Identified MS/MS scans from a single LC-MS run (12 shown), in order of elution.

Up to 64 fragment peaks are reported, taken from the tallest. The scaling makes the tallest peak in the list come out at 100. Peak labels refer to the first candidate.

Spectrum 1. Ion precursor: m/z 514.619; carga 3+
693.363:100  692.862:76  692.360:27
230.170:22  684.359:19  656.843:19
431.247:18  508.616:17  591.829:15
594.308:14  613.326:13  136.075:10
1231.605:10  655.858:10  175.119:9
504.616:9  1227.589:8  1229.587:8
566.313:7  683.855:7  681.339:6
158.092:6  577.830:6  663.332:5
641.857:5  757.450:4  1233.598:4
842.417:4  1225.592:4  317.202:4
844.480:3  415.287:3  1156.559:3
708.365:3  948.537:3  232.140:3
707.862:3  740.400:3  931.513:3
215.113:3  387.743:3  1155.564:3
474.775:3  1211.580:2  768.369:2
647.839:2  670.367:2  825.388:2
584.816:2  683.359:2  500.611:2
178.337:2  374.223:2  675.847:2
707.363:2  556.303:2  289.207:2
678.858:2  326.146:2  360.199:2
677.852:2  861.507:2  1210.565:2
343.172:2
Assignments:
175.119 → y1
232.140 → y2
360.199 → y3
387.743 → y5²⁺
861.507 → y6
948.537 → y7
474.775 → y7²⁺
556.303 → y8²⁺
584.816 → y9²⁺
613.326 → y10²⁺
317.202 → b1
374.223 → b2
431.247 → b3
594.308 → b4
681.339 → b5
768.369 → b6
825.388 → b7
591.829 → b8²⁺
655.858 → b9²⁺
158.092 → y1-NH3
215.113 → y2-NH3
343.172 → y3-NH3
757.450 → y5-NH3
844.480 → y6-NH3
931.513 → y7-NH3
663.332 → b5-H2O
289.207 → a1
566.313 → a4
508.616 → parent-H2O³⁺
136.075 → imm. Y
230.170 → cleaved tag
Top hit: (tmt)-SGGYSSGK(tmt)QGR (confident, 99%)
PTMs: a TMT 6/10/11-plex tag on the N-terminus and a TMT 6/10/11-plex tag on K8
Matched intensity: 36%
Backbone bonds with an ion: 10 of 10
Neutral mass: 1540.835 Da

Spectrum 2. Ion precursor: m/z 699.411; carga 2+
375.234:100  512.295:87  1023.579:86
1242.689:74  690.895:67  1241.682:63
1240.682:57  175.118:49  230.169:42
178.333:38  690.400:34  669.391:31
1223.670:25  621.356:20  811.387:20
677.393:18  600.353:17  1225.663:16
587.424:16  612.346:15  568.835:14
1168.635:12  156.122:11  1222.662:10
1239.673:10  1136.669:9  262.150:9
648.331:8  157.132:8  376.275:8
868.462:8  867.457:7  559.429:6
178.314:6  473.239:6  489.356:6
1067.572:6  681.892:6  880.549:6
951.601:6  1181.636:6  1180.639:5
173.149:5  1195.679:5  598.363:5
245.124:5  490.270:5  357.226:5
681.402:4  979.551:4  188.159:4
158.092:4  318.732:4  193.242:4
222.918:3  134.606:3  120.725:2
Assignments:
175.118 → y1
262.150 → y2
375.234 → y3
648.331 → y6
811.387 → y7
587.424 → b1
1023.579 → b5
512.295 → b5²⁺
1136.669 → b6
568.835 → b6²⁺
612.346 → b7²⁺
158.092 → y1-NH3
245.124 → y2-NH3
357.226 → y3-H2O
473.239 → y4-NH3
559.429 → a1
690.400 → parent-H2O²⁺
690.895 → parent-NH3²⁺
230.169 → cleaved tag
Top hit: (tmt)-K(tmt)YGTDLSR (confident, 99%)
PTMs: a TMT 6/10/11-plex tag on the N-terminus and a TMT 6/10/11-plex tag on K1
Matched intensity: 52%
Backbone bonds with an ion: 5 of 7
Neutral mass: 1396.807 Da

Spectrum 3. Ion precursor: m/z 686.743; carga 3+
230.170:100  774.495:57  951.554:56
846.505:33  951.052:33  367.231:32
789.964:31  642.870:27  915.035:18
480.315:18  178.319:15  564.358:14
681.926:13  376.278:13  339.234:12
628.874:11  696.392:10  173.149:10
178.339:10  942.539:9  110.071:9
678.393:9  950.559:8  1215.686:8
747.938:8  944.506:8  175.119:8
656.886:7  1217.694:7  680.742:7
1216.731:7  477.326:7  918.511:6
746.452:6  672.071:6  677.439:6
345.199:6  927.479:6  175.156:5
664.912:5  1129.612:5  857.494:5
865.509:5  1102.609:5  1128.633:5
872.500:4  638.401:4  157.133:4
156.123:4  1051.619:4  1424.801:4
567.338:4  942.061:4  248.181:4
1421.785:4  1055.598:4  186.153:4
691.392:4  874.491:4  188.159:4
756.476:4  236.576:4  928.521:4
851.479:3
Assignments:
376.278 → y1
477.326 → y2
564.358 → y3
677.439 → y4
774.495 → y5
638.401 → y8²⁺
681.926 → y9²⁺
746.452 → y10²⁺
789.964 → y11²⁺
846.505 → y12²⁺
367.231 → b1
480.315 → b2
696.392 → b4
927.479 → b7
642.870 → b8²⁺
691.392 → b9²⁺
747.938 → b10²⁺
756.476 → y5-H2O
339.234 → a1
680.742 → parent-H2O³⁺
110.071 → imm. H
230.170 → cleaved tag
Top hit: (tmt)-HLSESSGK(tmt)PLSTK(tmt) (confident, 99%)
PTMs: a TMT 6/10/11-plex tag on the N-terminus, a TMT 6/10/11-plex tag on K8 and a TMT 6/10/11-plex tag on K13
Matched intensity: 55%
Backbone bonds with an ion: 11 of 12
Neutral mass: 2057.207 Da

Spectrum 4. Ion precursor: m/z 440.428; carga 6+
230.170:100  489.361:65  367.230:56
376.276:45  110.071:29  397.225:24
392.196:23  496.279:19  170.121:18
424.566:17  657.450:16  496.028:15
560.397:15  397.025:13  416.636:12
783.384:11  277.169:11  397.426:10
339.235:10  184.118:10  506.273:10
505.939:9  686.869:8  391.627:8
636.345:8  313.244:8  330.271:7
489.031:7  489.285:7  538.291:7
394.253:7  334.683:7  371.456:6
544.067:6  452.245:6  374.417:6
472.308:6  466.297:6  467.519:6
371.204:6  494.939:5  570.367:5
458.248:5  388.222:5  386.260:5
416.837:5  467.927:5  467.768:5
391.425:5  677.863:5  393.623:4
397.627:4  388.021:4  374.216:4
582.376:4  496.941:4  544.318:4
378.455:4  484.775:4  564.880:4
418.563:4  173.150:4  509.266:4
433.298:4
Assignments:
376.276 → y1
489.361 → y2
560.397 → y3
657.450 → y4
564.880 → y6²⁺
367.230 → b1
184.118 → b1²⁺
466.297 → b2
277.169 → b3²⁺
334.683 → b4²⁺
783.384 → b5
392.196 → b5²⁺
636.345 → b7²⁺
424.566 → b7³⁺
686.869 → b8²⁺
458.248 → b8³⁺
677.863 → b8-H2O²⁺
339.235 → a1
472.308 → internal-K(tmt)N
110.071 → imm. H
230.170 → cleaved tag
Top hit: (tmt)-HVSDDMK(tmt)THK(tmt)NPALK(tmt) (confident, 99%)
PTMs: a TMT 6/10/11-plex tag on the N-terminus, a TMT 6/10/11-plex tag on K7, a TMT 6/10/11-plex tag on K10 and a TMT 6/10/11-plex tag on K15
Matched intensity: 59%
Backbone bonds with an ion: 12 of 14
Neutral mass: 2636.524 Da

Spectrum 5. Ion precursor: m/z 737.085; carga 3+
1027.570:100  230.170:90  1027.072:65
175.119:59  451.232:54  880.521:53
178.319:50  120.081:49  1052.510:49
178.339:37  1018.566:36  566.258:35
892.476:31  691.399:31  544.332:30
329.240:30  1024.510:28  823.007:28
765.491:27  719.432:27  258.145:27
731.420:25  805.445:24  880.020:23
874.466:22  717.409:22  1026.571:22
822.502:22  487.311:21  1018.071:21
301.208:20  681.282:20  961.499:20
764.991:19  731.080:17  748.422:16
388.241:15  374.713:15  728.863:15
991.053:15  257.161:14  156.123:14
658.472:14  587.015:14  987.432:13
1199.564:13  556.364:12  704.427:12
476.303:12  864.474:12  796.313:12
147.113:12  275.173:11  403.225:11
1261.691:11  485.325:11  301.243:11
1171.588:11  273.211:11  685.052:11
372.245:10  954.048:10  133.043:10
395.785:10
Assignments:
175.119 → y1
451.232 → y3
566.258 → y4
681.282 → y5
796.313 → y6
301.208 → b1
658.472 → b2
764.991 → b8²⁺
822.502 → b9²⁺
880.020 → b10²⁺
1018.071 → b12²⁺
273.211 → a1
731.080 → parent-H2O³⁺
120.081 → imm. F
230.170 → cleaved tag
731.420 → parent-H2O³⁺ isotope
765.491 → b8²⁺ isotope
823.007 → b9²⁺ isotope
1018.566 → b12²⁺ isotope
Top hit: (tmt)-AK(tmt)VGELK(tmt)DDDFER (confident, 99%)
PTMs: a TMT 6/10/11-plex tag on the N-terminus, a TMT 6/10/11-plex tag on K2 and a TMT 6/10/11-plex tag on K7
Matched intensity: 37%
Backbone bonds with an ion: 7 of 12
Neutral mass: 2208.233 Da

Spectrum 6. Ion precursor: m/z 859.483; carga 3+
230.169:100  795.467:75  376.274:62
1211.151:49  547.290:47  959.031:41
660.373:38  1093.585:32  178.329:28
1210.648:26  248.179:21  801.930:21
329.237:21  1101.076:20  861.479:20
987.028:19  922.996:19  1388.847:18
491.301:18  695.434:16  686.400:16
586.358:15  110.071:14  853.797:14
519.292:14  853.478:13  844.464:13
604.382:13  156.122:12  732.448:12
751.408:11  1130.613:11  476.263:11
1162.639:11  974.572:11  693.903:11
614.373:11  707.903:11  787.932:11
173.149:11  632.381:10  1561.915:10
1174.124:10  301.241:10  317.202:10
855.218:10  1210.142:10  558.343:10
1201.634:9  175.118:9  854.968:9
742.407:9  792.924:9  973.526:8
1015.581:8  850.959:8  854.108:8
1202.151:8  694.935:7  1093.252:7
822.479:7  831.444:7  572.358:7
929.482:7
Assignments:
376.274 → y1
491.301 → y2
604.382 → y3
732.448 → y4
861.479 → y5
974.572 → y6
1162.639 → y8
959.031 → y13²⁺
1015.581 → y14²⁺
1130.613 → y16²⁺
317.202 → b1
547.290 → b3
660.373 → b4
586.358 → b7²⁺
707.903 → b9²⁺
751.408 → b10²⁺
801.930 → b11²⁺
922.996 → b13²⁺
987.028 → b14²⁺
1101.076 → b16²⁺
844.464 → y5-NH3
742.407 → b10-H2O²⁺
792.924 → b11-H2O²⁺
519.292 → a3
632.381 → a4
853.478 → parent-H2O³⁺
853.797 → parent-NH3³⁺
230.169 → cleaved tag
Top hit: (tmt)-STELPGK(tmt)NESTIEQIDK(tmt) (confident, 99%)
PTMs: a TMT 6/10/11-plex tag on the N-terminus, a TMT 6/10/11-plex tag on K7 and a TMT 6/10/11-plex tag on K17
Matched intensity: 52%
Backbone bonds with an ion: 12 of 16
Neutral mass: 2575.427 Da

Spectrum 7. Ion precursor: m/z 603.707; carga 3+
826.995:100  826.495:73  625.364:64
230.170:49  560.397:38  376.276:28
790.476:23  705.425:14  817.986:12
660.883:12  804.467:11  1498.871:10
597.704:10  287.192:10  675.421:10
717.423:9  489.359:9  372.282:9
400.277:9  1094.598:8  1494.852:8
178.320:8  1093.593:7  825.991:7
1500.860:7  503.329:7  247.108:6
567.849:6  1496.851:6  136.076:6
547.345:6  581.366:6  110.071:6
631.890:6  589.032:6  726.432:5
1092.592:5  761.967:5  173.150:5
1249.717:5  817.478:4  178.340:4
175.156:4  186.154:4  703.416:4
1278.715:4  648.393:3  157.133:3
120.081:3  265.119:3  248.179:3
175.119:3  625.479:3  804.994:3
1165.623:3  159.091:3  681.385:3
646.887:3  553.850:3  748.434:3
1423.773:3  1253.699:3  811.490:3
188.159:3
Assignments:
376.276 → y1
489.359 → y2
560.397 → y3
675.421 → y4
804.467 → y5
581.366 → y6²⁺
631.890 → y7²⁺
705.425 → y8²⁺
761.967 → y9²⁺
287.192 → b1
400.277 → b2
547.345 → b3
648.393 → b4
503.329 → b5²⁺
567.849 → b6²⁺
1249.717 → b7
625.364 → b7²⁺
660.883 → b8²⁺
717.423 → b9²⁺
372.282 → a2
597.704 → parent-H2O³⁺
120.081 → imm. F
230.170 → cleaved tag
Top hit: (tmt)-GIFTK(tmt)EDALK(tmt) (confident, 99%)
PTMs: a TMT 6/10/11-plex tag on the N-terminus, a TMT 6/10/11-plex tag on K5 and a TMT 6/10/11-plex tag on K10
Matched intensity: 46%
Backbone bonds with an ion: 9 of 9
Neutral mass: 1808.099 Da

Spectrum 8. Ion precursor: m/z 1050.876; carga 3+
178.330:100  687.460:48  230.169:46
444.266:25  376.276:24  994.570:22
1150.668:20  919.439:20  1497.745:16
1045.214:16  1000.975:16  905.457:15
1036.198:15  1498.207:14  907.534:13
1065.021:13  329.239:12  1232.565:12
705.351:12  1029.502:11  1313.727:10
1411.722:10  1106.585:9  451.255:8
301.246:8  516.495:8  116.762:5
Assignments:
376.276 → y1
687.460 → y4
907.534 → y6
994.570 → y7
1150.668 → y9
1313.727 → y10
1411.722 → y21²⁺
329.239 → b1
444.266 → b2
705.351 → b4
919.439 → b12²⁺
1000.975 → b13²⁺
1029.502 → b14²⁺
1232.565 → b18²⁺
301.246 → a1
1045.214 → parent-NH3³⁺
230.169 → cleaved tag
Top hit: (tmt)-VDC(cam)TANTNTC(cam)NK(tmt)YGVSGYPTLK(tmt) (fairly confident, 90%)
PTMs: a TMT 6/10/11-plex tag on the N-terminus, carbamidomethylation on C3, carbamidomethylation on C10, a TMT 6/10/11-plex tag on K12 and a TMT 6/10/11-plex tag on K22
Matched intensity: 61%
Backbone bonds with an ion: 10 of 21
Neutral mass: 3149.606 Da

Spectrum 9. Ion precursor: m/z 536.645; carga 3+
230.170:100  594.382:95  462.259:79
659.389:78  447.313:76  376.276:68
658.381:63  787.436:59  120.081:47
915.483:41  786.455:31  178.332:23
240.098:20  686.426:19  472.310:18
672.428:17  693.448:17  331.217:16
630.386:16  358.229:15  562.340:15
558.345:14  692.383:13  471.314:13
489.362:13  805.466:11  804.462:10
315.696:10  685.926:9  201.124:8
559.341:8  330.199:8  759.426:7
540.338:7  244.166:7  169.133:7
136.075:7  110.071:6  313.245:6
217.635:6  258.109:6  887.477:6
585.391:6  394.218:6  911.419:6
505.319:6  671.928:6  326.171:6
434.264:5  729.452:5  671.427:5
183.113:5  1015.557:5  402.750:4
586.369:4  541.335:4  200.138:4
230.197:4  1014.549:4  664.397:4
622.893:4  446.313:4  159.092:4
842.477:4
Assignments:
376.276 → y1
447.313 → y2
594.382 → y3
693.448 → y4
331.217 → b1
462.259 → b2
658.381 → b4
915.483 → b6
1014.549 → b7
402.750 → y5-NH3²⁺
434.264 → a2
630.386 → a4
804.462 → parent²⁺
240.098 → internal-EQ-H2O
258.109 → internal-EQ
326.171 → internal-PVE
120.081 → imm. F
230.170 → cleaved tag
1015.557 → b7 isotope
Top hit: (tmt)-TMPVEQVFAK(tmt) (confident, 99%)
PTMs: a TMT 6/10/11-plex tag on the N-terminus and a TMT 6/10/11-plex tag on K10
Matched intensity: 56%
Backbone bonds with an ion: 7 of 9
Neutral mass: 1606.913 Da
Probable second peptide in the scan: (tmt)-QLSLDINK(tmt)LPGEK(tmt) (4+, m/z 536.33): b2 471.314, y2 505.319, b3 558.345, y3 562.340, y4 659.389, b4 671.427, b5 786.455

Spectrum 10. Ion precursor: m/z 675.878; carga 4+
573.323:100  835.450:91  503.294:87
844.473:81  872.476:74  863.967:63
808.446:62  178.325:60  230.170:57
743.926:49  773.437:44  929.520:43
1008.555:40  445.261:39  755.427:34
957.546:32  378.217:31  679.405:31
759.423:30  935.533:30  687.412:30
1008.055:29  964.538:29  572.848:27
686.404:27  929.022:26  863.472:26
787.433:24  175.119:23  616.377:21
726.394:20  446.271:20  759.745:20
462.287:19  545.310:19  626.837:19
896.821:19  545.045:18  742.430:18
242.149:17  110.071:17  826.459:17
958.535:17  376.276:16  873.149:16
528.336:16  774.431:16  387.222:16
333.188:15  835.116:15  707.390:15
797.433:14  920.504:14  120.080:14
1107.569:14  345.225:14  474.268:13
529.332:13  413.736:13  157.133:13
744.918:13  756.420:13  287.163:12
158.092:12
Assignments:
175.119 → y1
345.225 → y3
474.268 → y4
787.433 → y7
572.848 → y8²⁺
679.405 → y10²⁺
743.926 → y11²⁺
808.446 → y12²⁺
872.476 → y13²⁺
929.022 → y14²⁺
964.538 → y15²⁺
1008.055 → y16²⁺
445.261 → b2
573.323 → b3
686.404 → b4
773.437 → b5
844.473 → b6
158.092 → y1-NH3
863.472 → y13-H2O²⁺
863.967 → y13-NH3²⁺
920.504 → y14-NH3²⁺
755.427 → b5-H2O
826.459 → b6-H2O
242.149 → internal-QL
230.170 → cleaved tag
929.520 → y14²⁺ isotope
1008.555 → y16²⁺ isotope
Top hit: (tmt)-SQQLSALQEENVK(tmt)LAEELGR (confident, 99%)
PTMs: a TMT 6/10/11-plex tag on the N-terminus and a TMT 6/10/11-plex tag on K13
Matched intensity: 54%
Backbone bonds with an ion: 14 of 19
Neutral mass: 2699.483 Da

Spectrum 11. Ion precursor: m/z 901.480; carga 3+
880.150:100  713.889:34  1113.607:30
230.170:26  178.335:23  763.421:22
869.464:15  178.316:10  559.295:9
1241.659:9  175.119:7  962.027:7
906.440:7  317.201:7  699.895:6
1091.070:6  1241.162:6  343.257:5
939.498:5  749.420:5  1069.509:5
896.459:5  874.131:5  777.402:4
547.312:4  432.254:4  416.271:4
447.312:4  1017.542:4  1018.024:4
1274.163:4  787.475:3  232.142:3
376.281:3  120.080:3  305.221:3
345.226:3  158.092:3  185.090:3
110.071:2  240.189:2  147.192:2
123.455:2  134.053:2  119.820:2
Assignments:
175.119 → y1
232.142 → y2
345.226 → y3
317.201 → b1
416.271 → b2
547.312 → b3
777.402 → b5
906.440 → b6
1069.509 → b7
713.889 → b8²⁺
763.421 → b9²⁺
869.464 → b11²⁺
158.092 → y1-NH3
1113.607 → y11-CH4SO
880.150 → parent-CH4SO³⁺
120.080 → imm. F
230.170 → cleaved tag
Top hit: (tmt)-SVMTEEYK(tmt)VPDGM(ox)VGFIIGR (confident, 99%)
PTMs: a TMT 6/10/11-plex tag on the N-terminus, a TMT 6/10/11-plex tag on K8 and oxidation on M13
Matched intensity: 66%
Backbone bonds with an ion: 12 of 19
Neutral mass: 2701.418 Da

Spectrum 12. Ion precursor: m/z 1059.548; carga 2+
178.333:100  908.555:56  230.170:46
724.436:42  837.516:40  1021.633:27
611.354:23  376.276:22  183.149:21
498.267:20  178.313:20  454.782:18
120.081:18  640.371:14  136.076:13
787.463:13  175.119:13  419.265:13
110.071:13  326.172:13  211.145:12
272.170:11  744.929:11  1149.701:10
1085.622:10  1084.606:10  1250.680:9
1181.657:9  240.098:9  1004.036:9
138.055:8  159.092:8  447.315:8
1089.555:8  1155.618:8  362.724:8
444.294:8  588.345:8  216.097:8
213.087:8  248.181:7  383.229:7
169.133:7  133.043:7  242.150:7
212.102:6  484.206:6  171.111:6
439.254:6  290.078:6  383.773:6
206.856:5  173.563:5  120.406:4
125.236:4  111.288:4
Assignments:
498.267 → b2
611.354 → b3
724.436 → b4
837.516 → b5
908.555 → b6
1021.633 → b7
1149.701 → b8
242.150 → y3-H2O
110.071 → imm. H
120.081 → imm. F
133.043 → imm. C(cam)
230.170 → cleaved tag
Top hit: (tmt)-HMLLLAIQEC(cam)SEGFGLA (fairly confident, 90%)
PTMs: a TMT 6/10/11-plex tag on the N-terminus and carbamidomethylation on C10
Matched intensity: 38%
Backbone bonds with an ion: 7 of 16
Neutral mass: 2117.081 Da

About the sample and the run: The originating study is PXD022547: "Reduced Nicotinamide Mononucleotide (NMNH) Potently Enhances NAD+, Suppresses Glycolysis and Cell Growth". Sampled organism(s): Homo sapiens. Conditions of this sample: material: cultured cells. Enzyme used for proteolysis: trypsin. Fragmentation by HCD; spectra measured on Orbitrap Fusion Lumos.